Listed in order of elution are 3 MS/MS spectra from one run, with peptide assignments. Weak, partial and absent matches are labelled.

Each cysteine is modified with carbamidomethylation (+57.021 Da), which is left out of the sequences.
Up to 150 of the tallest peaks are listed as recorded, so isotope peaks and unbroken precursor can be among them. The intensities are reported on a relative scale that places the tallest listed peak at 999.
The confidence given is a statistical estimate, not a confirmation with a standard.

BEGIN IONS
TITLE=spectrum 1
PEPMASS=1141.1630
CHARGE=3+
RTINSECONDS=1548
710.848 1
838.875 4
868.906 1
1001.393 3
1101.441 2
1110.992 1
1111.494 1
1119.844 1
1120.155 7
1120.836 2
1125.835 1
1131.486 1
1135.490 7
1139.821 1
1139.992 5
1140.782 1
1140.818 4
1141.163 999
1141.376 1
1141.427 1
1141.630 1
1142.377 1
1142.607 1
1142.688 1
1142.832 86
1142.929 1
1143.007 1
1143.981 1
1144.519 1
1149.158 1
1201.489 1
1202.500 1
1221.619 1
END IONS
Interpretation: IGEHM(ox)SGGSGGGSAPGGGSEGGSDQAPEAEYEEVKK
How sure: tentative
Next best: none in contention
Labelled peaks: 710.85 (y12²⁺) | 868.91 (y16²⁺) | 1001.39 (b24²⁺) | 1110.99 (y22²⁺) | 1111.49 (y22²⁺ iso1) | 1135.49 (parent-NH3³⁺) | 1141.16 (parent³⁺) | 1201.49 (b14) | 1202.50 (b14 iso1)

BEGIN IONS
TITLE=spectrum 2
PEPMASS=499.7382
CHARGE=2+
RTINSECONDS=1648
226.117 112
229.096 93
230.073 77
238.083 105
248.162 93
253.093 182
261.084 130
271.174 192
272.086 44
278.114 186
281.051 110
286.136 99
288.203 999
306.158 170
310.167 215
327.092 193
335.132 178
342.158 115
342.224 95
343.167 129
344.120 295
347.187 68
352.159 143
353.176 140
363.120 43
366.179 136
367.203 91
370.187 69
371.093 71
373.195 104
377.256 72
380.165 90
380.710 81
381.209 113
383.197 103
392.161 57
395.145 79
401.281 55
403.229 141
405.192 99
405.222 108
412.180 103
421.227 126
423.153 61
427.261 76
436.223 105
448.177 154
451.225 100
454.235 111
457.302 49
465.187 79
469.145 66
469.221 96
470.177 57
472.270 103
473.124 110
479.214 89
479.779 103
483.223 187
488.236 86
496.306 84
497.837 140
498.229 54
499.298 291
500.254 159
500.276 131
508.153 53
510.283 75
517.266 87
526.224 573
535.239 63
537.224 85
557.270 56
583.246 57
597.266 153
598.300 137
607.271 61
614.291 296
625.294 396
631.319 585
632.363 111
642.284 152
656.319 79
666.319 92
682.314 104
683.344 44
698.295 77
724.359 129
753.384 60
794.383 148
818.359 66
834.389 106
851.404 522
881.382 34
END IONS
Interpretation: FGYNNDIR
How sure: firm
Next best: none in contention
Labelled peaks: 271.17 (y2-NH3) | 288.20 (y2) | 344.12 (int. NND) | 403.23 (y3) | 517.27 (y4) | 614.29 (y5-NH3) | 631.32 (y5) | 794.38 (y6) | 834.39 (y7-NH3) | 851.40 (y7)

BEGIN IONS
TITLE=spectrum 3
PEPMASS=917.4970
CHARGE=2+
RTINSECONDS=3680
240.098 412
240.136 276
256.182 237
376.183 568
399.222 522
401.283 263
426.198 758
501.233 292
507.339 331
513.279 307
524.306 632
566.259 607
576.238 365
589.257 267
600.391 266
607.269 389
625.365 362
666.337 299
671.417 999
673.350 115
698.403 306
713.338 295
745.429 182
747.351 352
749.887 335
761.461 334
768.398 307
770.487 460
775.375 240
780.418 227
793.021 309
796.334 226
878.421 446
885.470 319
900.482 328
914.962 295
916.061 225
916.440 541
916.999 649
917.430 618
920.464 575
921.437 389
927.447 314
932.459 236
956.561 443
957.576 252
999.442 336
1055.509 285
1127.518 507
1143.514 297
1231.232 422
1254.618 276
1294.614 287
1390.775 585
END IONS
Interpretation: ENSLYSALWVAQALLR
How sure: good
Next best: none in contention
Labelled peaks: 401.28 (y3) | 426.20 (b4-H2O) | 589.26 (b5-H2O) | 607.27 (b5) | 671.42 (y6) | 770.49 (y7) | 878.42 (b8) | 956.56 (y8) | 1390.78 (y12)

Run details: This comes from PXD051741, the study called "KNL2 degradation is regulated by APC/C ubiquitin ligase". Sample: Arabidopsis thaliana. Sample details: extract: IgG bead affinity purification, in-gel tryptic digest. The protease here was trypsin. Instrument: maXis.